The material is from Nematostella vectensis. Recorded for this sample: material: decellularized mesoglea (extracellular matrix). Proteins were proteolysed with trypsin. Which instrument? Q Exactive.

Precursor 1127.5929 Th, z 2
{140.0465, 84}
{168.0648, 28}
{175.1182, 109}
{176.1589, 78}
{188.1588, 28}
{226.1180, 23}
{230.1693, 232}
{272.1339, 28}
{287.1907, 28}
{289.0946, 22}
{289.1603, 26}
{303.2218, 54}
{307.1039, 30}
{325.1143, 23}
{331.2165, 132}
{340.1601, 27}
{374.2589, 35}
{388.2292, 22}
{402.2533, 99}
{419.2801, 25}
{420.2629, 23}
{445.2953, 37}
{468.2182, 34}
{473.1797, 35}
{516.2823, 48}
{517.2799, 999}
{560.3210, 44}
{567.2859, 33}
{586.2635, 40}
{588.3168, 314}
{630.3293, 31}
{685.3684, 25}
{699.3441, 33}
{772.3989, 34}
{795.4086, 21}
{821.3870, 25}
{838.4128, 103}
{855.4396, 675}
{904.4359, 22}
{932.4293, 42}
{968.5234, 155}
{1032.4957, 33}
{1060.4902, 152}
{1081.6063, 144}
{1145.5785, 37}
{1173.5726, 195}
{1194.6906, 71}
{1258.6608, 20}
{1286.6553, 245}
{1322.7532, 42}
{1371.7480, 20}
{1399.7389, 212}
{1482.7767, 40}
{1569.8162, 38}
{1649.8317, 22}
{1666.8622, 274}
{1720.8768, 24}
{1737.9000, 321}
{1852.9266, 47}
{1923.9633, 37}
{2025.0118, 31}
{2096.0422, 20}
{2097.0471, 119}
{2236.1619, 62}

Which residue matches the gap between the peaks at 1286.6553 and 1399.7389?
With a residue mass of 113.0841, leucine or isoleucine (L/I) matches the gap of 113.0836.

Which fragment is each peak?
y1 = 175.1182, internal-PQ = 226.1180, cleaved tag = 230.1693, y2-NH3 = 272.1339, internal-C(cam)Q = 289.0946, y2 = 289.1603, a1 = 303.2218, b1 = 331.2165, internal-PQN = 340.1601, a2 = 374.2589, y3 = 388.2292, b2 = 402.2533, internal-PQNQ = 468.2182, internal-PSC(cam)Q = 473.1797, y4 = 516.2823, b3 = 517.2799, a4 = 560.3210, internal-PQNQV = 567.2859, internal-PSC(cam)QI = 586.2635, b4 = 588.3168, y5 = 630.3293, b5 = 685.3684, internal-PSC(cam)QII = 699.3441, b6 = 772.3989, y7-NH3 = 838.4128, y7 = 855.4396, a7 = 904.4359, b7 = 932.4293, y8 = 968.5234, a8 = 1032.4957, b8 = 1060.4902, y9 = 1081.6063, a9 = 1145.5785, b9 = 1173.5726, y10 = 1194.6906, a10 = 1258.6608, b10 = 1286.6553, y11 = 1322.7532, a11 = 1371.7480, b11 = 1399.7389, y12 = 1482.7767, y13 = 1569.8162, y14-NH3 = 1649.8317, y14 = 1666.8622, b14-H2O = 1720.8768, y15 = 1737.9000, y16 = 1852.9266, y17 = 1923.9633

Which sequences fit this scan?
(tmt)-TADAPSC(cam)QIIIPQNQVNR
Certainty: 0.99

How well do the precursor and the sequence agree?
m/z (calc) = 1127.5942; error = -1.2 ppm.

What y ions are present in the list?
y1, y2, y3, y4, y5, y7, y8, y9, y10, y11, y12, y13, y14, y15, y16 and y17.

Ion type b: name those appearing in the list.
b1, b2, b3, b4, b5, b6, b7, b8, b9, b10 and b11.

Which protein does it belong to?
Rab GDP dissociation inhibitor (NEMVEDRAFT_v1g163393, A7RW44), residues 315 to 332.